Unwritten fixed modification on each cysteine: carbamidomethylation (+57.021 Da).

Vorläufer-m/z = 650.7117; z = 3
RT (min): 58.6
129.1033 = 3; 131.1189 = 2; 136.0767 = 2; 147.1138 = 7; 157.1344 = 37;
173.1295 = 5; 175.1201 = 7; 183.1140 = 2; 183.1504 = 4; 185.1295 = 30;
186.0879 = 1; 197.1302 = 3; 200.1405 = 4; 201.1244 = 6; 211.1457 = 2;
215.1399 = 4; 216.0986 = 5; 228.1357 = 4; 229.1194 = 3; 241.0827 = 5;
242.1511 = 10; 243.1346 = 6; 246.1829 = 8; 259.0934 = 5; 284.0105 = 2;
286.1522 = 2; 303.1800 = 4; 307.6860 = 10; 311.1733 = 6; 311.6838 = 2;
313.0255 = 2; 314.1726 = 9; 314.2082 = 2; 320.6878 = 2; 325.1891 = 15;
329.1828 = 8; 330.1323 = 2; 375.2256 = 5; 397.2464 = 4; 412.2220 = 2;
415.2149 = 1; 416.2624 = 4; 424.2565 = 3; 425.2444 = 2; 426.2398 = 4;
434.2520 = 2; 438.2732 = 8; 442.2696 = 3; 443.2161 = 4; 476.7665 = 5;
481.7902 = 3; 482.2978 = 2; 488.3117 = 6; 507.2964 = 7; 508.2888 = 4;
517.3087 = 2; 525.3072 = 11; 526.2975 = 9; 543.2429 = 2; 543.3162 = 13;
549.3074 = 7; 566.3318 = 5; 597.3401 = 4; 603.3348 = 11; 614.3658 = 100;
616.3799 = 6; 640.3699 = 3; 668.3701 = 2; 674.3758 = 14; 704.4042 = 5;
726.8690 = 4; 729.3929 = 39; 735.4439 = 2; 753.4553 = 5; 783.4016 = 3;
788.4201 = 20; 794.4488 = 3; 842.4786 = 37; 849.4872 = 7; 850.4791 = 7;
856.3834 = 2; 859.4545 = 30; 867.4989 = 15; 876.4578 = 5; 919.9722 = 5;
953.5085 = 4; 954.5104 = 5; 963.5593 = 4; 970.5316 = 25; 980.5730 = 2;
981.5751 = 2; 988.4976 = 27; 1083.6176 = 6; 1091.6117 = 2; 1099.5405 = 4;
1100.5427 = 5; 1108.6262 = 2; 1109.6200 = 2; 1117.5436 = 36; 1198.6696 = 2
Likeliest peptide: QSLLTPLNLQIDPTIQR
Confidence: confident, 99%
Modified residues: none | Monoisotopic mass: 1949.0946 Da | Precursor error: +9.6 ppm | Bond coverage: 15 of 16 | Observed mass: 1949.113 Da | Residues the ladder does not order: Q1-S2
Annotation:
173.1295	internal SL-CO
175.1201	y1
183.1140	internal SL-H2O
183.1504	internal PL-CO
197.1302	internal LT-H2O
200.1405	internal LN-CO
201.1244	internal SL
211.1457	internal PL
215.1399	internal LT
216.0986	b2
228.1357	internal LN
229.1194	internal ID
242.1511	internal LQ
286.1522	y2-NH3
303.1800	y2
307.6860	y5(2+)
311.1733	b3-H2O
314.2082	internal SLL
325.1891	internal PLN
329.1828	b3
416.2624	y3
424.2565	b4-H2O
425.2444	b4-NH3
426.2398	internal TPLN
438.2732	internal PLNL
442.2696	b4
476.7665	y8-H2O(2+)
517.3087	y4
525.3072	b5-H2O
543.3162	b5
566.3318	internal PLNLQ
597.3401	y5-NH3
614.3658	y5
640.3699	b6
704.4042	y12(2+)
729.3929	y6
735.4439	b7-H2O
753.4553	b7
842.4786	y7
849.4872	b8-H2O
850.4791	b8-NH3
867.4989	b8
953.5085	y8-NH3
954.5104	y8-NH3 isotope
963.5593	b9-NH3
970.5316	y8
980.5730	b9
981.5751	b9 isotope
1083.6176	y9
1091.6117	b10-NH3

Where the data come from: Biological source: Homo sapiens. Fragmentation mode: HCD.